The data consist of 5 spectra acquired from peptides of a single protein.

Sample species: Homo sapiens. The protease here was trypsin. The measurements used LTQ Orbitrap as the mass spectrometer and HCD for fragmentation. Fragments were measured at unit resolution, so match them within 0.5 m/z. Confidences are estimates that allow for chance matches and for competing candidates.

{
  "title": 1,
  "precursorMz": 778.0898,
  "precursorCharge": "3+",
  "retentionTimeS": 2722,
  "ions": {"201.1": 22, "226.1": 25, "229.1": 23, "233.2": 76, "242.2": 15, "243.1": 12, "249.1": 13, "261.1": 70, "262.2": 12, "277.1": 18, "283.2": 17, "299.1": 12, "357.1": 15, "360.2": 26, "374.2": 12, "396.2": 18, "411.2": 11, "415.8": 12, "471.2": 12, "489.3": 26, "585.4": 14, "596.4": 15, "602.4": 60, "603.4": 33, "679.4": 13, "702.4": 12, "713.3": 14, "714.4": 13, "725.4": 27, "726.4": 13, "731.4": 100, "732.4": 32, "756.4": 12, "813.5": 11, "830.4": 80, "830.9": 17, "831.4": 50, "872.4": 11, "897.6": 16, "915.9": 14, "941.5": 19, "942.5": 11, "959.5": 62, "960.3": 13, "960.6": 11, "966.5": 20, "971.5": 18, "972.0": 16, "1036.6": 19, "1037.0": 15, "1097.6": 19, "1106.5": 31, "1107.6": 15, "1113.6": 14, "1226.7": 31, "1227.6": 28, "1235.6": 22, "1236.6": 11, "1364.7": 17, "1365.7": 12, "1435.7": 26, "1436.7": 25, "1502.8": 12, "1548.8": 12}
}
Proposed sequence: LFLQGPKIAEEFEVELERGK
Confidence in the match: very high, 99%
Fragment ions: a2 233.2, b2 261.1, y3 360.2, b3 374.2, y7^2 415.8, y4-H2O 471.2, y4 489.3, y5-NH3 585.4, y5 602.4, y6 731.4, y6 isotope 732.4, y7 830.4, b8 897.6, y16^2 915.9, y8-H2O 941.5, y8-H2O isotope 942.5, y8 959.5, y8 isotope 960.3, y18^2 1036.6, b10 1097.6, y9 1106.5, y9 isotope 1107.6, b11 1226.7, b11 isotope 1227.6, y10 1235.6, y10 isotope 1236.6, y11 1364.7, y11 isotope 1365.7, y12 1435.7, y12 isotope 1436.7, b13 1502.8, y13 1548.8

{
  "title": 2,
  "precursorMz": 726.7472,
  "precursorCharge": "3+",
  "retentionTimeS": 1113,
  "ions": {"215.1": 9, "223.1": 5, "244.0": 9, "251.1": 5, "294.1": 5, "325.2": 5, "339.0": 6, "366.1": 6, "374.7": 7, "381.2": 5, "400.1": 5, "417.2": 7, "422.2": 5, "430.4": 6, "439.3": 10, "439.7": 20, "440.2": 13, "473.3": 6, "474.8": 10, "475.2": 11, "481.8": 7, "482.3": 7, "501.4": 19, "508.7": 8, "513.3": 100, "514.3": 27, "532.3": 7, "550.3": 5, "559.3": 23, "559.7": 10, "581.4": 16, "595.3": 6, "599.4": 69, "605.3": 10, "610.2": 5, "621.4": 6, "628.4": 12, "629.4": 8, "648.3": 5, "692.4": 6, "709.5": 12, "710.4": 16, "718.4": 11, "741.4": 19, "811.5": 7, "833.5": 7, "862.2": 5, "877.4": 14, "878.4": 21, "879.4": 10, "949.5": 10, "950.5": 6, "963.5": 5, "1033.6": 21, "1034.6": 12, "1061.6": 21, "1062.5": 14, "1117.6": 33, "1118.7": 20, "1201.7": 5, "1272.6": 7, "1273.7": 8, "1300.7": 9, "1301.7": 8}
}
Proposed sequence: RHQKVVEIAPAAHLDPQLR
Confidence in the match: very high, 99%
Fragment ions: b2 294.1, b5^2 325.2, b6^2 374.7, b3 422.2, b7^2 439.3, y7^2 440.2, y8^2 475.2, y4 513.3, y4 isotope 514.3, b4-H2O 532.3, b4 550.3, y10^2 559.3, y11^2 595.3, a5 621.4, y5 628.4, b13-H2O^2 710.4, y6 741.4, b15^2 833.5, b7 877.4, y7 878.4, y7 isotope 879.4, y8 949.5, y8 isotope 950.5, b9 1061.6, b9 isotope 1062.5, y10 1117.6, y10 isotope 1118.7, b12 1300.7

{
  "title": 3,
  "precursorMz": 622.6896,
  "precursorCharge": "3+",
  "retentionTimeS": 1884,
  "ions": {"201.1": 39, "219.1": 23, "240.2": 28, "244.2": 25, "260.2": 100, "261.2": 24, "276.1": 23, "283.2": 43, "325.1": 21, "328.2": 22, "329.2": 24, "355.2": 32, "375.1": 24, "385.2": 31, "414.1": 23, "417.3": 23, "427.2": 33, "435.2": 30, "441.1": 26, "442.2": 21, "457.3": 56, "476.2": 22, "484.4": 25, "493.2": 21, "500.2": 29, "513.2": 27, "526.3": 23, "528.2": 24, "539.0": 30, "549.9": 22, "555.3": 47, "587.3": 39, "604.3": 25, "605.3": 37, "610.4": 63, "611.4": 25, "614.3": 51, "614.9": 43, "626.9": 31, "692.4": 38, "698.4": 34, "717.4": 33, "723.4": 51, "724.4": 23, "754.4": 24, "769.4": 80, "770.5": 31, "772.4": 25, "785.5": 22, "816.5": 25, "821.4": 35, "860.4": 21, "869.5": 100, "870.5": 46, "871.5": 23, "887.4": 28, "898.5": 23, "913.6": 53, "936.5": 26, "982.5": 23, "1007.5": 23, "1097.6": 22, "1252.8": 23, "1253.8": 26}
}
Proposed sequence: DVKGQIGAPMPGKVIDIK
Confidence in the match: very high, 99%
Fragment ions: y2 260.2, b3-H2O 325.1, y3 375.1, b8^2 385.2, b13^3 427.2, y8^2 435.2, b5 528.2, y5 587.3, b7 698.4, b8 769.4, b8 isotope 770.5, y7 772.4, b17^2 860.4, y8 869.5, y8 isotope 870.5, y10 1097.6

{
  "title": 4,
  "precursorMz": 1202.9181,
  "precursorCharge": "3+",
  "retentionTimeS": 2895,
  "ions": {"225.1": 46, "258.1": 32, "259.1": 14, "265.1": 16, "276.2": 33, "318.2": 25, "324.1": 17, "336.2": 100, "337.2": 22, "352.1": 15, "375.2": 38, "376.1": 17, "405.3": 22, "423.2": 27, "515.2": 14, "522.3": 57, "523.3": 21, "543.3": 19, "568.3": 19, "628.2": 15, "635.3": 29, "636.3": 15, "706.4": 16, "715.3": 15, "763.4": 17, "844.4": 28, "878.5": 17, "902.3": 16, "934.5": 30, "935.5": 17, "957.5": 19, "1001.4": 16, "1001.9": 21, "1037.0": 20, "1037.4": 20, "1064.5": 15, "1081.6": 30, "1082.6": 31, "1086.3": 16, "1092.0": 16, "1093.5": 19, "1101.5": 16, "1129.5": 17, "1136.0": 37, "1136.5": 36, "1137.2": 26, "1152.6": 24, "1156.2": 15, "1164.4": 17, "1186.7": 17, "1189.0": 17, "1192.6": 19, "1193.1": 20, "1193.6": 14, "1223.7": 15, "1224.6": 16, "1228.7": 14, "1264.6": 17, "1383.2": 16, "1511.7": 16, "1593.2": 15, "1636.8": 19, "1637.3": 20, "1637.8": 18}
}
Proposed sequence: VVHSYEELEENYTRAYSEALAAFGNGALFVEK
Confidence in the match: very high, 99%
Fragment ions: y2-H2O 258.1, y2 276.2, b3-H2O or y5^2 318.2, b3 336.2, y3 375.2, b4-H2O 405.3, b4 423.2, y4 522.3, y4 isotope 523.3, b5-H2O 568.3, y5 635.3, y5 isotope 636.3, y6 706.4, b6 715.3, y7 763.4, b7 844.4, y9 934.5, y9 isotope 935.5, b8 957.5, y10 1081.6, b19^2 1136.0, y11 1152.6, b20^2 1193.1, y12 1223.7, y27^2 1511.7, y28^2 1593.2, y29^2 1636.8

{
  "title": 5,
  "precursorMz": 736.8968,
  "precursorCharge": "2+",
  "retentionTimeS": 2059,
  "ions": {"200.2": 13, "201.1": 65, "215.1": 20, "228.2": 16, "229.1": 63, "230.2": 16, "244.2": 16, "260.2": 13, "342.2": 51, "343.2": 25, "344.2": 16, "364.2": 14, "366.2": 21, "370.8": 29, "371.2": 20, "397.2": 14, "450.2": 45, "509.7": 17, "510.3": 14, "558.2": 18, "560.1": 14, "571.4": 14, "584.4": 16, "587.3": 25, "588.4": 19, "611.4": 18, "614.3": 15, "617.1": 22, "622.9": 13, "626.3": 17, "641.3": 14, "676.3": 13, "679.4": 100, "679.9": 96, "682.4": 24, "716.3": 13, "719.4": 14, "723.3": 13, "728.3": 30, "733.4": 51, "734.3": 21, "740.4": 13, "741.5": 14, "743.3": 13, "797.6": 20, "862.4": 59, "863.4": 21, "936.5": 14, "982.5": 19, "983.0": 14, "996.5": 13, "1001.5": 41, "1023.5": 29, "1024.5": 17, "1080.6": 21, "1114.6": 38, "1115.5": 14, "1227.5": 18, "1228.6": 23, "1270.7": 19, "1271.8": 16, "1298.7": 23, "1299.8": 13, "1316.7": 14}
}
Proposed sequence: DILLREGPEGFAR
Confidence in the match: very high, 99%
Fragment ions: a2 201.1, y2-H2O 228.2, b2 229.1, b3 342.2, y4 450.2, b5 611.4, y11^2 622.9, y6 676.3, y12^2 679.4, y7-NH3 716.3, b6-NH3 723.3, y7 733.4, y7 isotope 734.3, b6 740.4, y8 862.4, y8 isotope 863.4, y9-NH3 1001.5, b9 1023.5, b9 isotope 1024.5, b10 1080.6, y10-NH3 1114.6, y10-NH3 isotope 1115.5, a12 1270.7, b12 1298.7, b12 isotope 1299.8

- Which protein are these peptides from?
  Pyruvate carboxylase, mitochondrial (PC, P11498).

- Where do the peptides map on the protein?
  VVHSYEELEENYTRAYSEALAAFGNGALFVEK (206-237), RHQKVVEIAPAAHLDPQLR (270-288), DILLREGPEGFAR (543-555), LFLQGPKIAEEFEVELERGK (1037-1056), DVKGQIGAPMPGKVIDIK (1107-1124).

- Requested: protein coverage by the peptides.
  9% (102 of 1178 residues).